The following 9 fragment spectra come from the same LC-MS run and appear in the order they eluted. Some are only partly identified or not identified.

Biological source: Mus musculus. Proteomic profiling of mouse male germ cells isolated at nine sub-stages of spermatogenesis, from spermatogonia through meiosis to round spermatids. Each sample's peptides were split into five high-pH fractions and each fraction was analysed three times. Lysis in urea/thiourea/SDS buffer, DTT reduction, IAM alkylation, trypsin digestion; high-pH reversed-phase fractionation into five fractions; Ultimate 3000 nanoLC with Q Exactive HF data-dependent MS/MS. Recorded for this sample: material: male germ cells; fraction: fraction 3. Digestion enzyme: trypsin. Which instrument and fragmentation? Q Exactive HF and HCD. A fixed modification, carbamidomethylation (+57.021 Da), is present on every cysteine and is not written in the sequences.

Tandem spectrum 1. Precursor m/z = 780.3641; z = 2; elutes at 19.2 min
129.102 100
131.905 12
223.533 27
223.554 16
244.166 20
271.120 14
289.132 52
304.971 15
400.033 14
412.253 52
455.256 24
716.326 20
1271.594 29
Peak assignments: 129.10: y1-H2O; 271.12: b2-H2O; 289.13: b2; 716.33: y13++; 1271.59: y12
Best match: KCPLAETHMNSSGK
Estimated probability: 0.60
Measured neutral mass: 1558.714 Da

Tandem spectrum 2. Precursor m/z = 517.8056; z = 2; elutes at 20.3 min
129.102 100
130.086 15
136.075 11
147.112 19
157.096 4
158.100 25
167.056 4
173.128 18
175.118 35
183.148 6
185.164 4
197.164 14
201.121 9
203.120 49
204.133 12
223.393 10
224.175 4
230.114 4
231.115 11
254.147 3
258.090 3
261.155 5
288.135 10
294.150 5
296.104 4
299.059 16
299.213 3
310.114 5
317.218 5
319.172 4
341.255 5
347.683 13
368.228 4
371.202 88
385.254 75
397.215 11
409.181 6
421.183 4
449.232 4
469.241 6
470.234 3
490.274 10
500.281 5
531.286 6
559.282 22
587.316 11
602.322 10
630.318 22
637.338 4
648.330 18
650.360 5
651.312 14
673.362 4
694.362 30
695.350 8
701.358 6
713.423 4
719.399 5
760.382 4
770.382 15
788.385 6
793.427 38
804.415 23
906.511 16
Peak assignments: 175.12: y1; 224.18: b2-H2O; 310.11: int. GHD; 319.17: y5++; 341.26: b3; 347.68: y6++; 368.23: y3-NH3; 385.25: y3; 397.22: y7++; 409.18: int. VGHD; 500.28: y4; 637.34: y5; 650.36: b6; 694.36: y6; 793.43: y7; 906.51: y8
Best match: KLVGHDPLR
Estimated probability: 0.99
Error: -6.4 ppm
Share of listed intensity explained: 28%
Backbone bonds with an ion: 7 of 8
From protein: Small ribosomal subunit protein mS39 (Ptcd3, Q14C51)
Measured neutral mass: 1033.597 Da
Residues whose order the peaks leave open: P7-L8

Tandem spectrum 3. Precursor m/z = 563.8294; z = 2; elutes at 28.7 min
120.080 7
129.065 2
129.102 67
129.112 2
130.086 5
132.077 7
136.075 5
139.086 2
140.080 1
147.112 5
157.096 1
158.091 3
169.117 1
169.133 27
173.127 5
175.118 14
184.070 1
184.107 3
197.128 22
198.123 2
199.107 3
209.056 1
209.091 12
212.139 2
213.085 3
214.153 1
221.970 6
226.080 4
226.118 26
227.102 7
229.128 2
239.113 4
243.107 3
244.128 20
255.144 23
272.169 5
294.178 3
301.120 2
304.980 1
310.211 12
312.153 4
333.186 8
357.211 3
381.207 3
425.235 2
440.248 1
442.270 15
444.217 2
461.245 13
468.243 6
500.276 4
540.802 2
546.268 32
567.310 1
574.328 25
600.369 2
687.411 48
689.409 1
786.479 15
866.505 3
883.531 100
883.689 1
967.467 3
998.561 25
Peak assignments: 129.11: Imm-R; 158.09: y1-NH3; 169.13: int. PV-CO; 175.12: y1; 197.13: int. PV; 213.09: int. DP; 226.12: b2-H2O; 227.10: b2-NH3; 244.13: b2; 310.21: int. PVL; 312.15: int. DPV; 333.19: y3; 425.24: int. DPVL; 440.25: b4; 442.27: y8++; 444.22: y4-NH3; 461.25: y4; 574.33: y5; 687.41: y6; 786.48: y7; 866.51: y8-NH3; 883.53: y8; 998.56: y9
Best match: KDPVLLQGTR
Estimated probability: 0.99
Error: -5.6 ppm
Share of listed intensity explained: 62%
Backbone bonds with an ion: 8 of 9
From protein: Lysine-specific demethylase 3B (Kdm3b, Q6ZPY7)
Measured neutral mass: 1125.644 Da
Residues whose order the peaks leave open: G8-T9

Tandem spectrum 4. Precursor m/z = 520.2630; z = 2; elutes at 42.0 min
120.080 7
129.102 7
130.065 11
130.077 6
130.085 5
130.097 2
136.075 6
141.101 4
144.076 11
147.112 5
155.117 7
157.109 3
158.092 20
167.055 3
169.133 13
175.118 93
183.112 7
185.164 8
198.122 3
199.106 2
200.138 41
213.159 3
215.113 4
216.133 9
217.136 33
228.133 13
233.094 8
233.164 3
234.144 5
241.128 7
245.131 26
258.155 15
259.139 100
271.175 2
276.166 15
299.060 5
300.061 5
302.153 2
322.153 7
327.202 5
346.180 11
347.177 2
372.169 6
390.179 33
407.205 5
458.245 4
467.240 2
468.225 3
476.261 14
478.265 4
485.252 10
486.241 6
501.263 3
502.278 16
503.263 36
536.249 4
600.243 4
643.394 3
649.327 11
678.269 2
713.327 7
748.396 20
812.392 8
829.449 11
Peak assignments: 136.08: Imm-Y; 157.11: y1-H2O; 158.09: y1-NH3; 175.12: y1; 200.14: a2; 228.13: b2; 258.16: y2-CH4SO; 322.15: y2; 327.20: b3; 600.24: y4; 649.33: y5-CH4SO; 713.33: y5; 748.40: y6-CH4SO; 812.39: y6
Best match: NIVLYDM[Oxidation]R
Estimated probability: 0.99
Error: -5.2 ppm
Share of listed intensity explained: 33%
Backbone bonds with an ion: 5 of 7
From protein: DDB1- and CUL4-associated factor 13 (Dcaf13, Q6PAC3)
Measured neutral mass: 1038.511 Da
Residues whose order the peaks leave open: N1-I2, Y5-D6

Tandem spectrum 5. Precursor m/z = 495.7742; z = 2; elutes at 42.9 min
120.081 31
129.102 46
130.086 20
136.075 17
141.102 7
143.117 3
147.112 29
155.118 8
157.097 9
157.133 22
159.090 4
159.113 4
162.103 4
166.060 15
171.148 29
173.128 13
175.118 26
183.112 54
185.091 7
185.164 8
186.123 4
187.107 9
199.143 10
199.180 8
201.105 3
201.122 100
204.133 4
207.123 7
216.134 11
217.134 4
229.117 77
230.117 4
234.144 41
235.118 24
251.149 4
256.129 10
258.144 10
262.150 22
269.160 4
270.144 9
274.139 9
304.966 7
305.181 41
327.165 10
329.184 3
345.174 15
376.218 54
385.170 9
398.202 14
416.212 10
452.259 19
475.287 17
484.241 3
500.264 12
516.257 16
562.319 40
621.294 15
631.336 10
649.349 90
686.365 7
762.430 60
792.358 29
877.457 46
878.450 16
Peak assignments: 129.10: y1-H2O; 130.09: y1-NH3; 147.11: y1; 159.11: int. SV-CO; 187.11: int. SV; 201.12: a2; 216.13: y2-H2O; 229.12: b2; 234.14: y2; 256.13: int. SSV-H2O; 258.14: int. SVA; 274.14: int. SSV; 305.18: y3; 345.17: int. SSVA; 376.22: y4; 475.29: y5; 516.26: b5; 562.32: y6; 631.34: y7-H2O; 649.35: y7; 686.37: b7; 762.43: y8; 877.46: y9
Best match: LDLSSVAASK
Estimated probability: 0.99
Error: -5.5 ppm
Share of listed intensity explained: 60%
Backbone bonds with an ion: 9 of 9
From protein: Tonsoku-like protein (Tonsl, Q6NZL6)
Measured neutral mass: 989.534 Da
Residues whose order the peaks leave open: none

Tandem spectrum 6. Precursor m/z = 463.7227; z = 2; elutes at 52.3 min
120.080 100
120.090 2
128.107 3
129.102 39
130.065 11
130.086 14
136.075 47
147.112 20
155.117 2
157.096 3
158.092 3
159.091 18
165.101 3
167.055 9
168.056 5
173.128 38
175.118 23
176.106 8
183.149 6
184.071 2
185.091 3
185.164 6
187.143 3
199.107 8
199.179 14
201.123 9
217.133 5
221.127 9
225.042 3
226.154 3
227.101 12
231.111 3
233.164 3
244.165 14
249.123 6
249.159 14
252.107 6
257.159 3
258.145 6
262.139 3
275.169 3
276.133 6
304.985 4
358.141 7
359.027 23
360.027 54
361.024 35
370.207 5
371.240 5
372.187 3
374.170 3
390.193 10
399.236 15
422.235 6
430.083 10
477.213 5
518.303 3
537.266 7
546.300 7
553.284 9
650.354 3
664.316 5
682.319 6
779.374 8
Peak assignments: 120.08: Imm-F; 129.10: y1-H2O; 130.09: y1-NH3; 147.11: y1; 217.13: a2; 257.16: y2-H2O; 258.15: y2-NH3; 275.17: y2; 358.14: int. PEM; 374.17: b3; 390.19: y6++; 422.24: y3; 553.28: y4; 664.32: y5-H2O; 682.32: y5; 779.37: y6
Best match: FPEMFQK
Estimated probability: 0.99
Error: -6.4 ppm
Share of listed intensity explained: 33%
Backbone bonds with an ion: 6 of 6
Measured neutral mass: 925.431 Da
Residues whose order the peaks leave open: none

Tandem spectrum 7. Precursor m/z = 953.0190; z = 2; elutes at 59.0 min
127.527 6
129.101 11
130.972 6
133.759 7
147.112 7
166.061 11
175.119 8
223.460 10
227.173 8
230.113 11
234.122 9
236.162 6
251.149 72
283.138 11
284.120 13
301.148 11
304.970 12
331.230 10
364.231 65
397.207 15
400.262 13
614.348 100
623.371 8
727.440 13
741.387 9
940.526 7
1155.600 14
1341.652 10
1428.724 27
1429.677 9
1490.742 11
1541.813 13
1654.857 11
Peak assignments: 175.12: y1; 251.15: b2; 364.23: b3; 400.26: y3; 741.39: y6; 1155.60: y10; 1428.72: y13; 1541.81: y14
Best match: LHLLSSVTAELPEDKPR
Estimated probability: 0.90
Error: -7.0 ppm
Share of listed intensity explained: 40%
Backbone bonds with an ion: 7 of 16
From protein: Queuine tRNA-ribosyltransferase accessory subunit 2 (Qtrt2, B8ZXI1)
Measured neutral mass: 1904.023 Da
Residues whose order the peaks leave open: L1-H2, S5-V7, T8-L11, P12-D14, K15-P16

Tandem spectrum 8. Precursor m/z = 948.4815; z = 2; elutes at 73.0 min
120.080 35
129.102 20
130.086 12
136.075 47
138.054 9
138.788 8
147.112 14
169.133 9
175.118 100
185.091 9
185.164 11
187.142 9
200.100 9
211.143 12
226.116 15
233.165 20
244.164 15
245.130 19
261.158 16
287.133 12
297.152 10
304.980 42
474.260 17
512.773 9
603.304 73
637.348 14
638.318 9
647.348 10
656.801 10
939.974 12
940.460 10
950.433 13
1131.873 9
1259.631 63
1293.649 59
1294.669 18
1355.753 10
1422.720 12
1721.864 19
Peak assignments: 120.08: Imm-F; 136.08: Imm-Y; 175.12: y1; 211.14: int. PL; 233.17: a2; 261.16: b2; 287.13: y2-NH3; 474.26: y4; 603.30: y5; 637.35: b5; 647.35: b11++; 939.97: precursor-NH3++; 950.43: y8; 1259.63: y11; 1293.65: b11; 1422.72: b12; 1721.86: b15
Best match: LFGYRPLVTMDEAVER
Estimated probability: 0.90
Error: -6.7 ppm
Share of listed intensity explained: 65%
Backbone bonds with an ion: 6 of 15
From protein: Sterol-4-alpha-carboxylate 3-dehydrogenase, decarboxylating (Nsdhl, Q9R1J0)
Measured neutral mass: 1894.948 Da
Residues whose order the peaks leave open: L1-F2, G3-R5, P6-V8, T9-D11, A13-E15

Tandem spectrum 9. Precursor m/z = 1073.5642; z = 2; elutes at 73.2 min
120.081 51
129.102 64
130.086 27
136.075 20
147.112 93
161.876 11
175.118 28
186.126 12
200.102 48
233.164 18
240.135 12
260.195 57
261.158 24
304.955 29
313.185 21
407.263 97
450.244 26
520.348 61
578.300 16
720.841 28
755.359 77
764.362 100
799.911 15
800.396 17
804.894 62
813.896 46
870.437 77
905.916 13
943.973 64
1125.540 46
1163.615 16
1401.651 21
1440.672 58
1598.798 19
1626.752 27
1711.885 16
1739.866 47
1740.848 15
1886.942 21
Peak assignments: 120.08: Imm-F; 129.10: y1-H2O; 130.09: y1-NH3; 147.11: y1; 200.10: b2; 233.16: int. LF-CO; 260.20: y2; 261.16: int. LF; 313.19: b3; 407.26: y3; 450.24: b4; 520.35: y4; 578.30: b5; 720.84: b12++; 755.36: b13-H2O++; 764.36: b13++; 804.89: b14-H2O++; 813.90: b14++; 870.44: b15++; 943.97: b16++; 1125.54: b9; 1440.67: b12; 1739.87: b15; 1886.94: b16
Best match: AQIHQFREDSLDSVLFLK
Estimated probability: 0.99
Error: -3.7 ppm
Share of listed intensity explained: 82%
Backbone bonds with an ion: 11 of 17
From protein: Cullin-4B (Cul4b, A2A432)
Measured neutral mass: 2145.114 Da
Residues whose order the peaks leave open: A1-Q2, F6-D9, S10-D12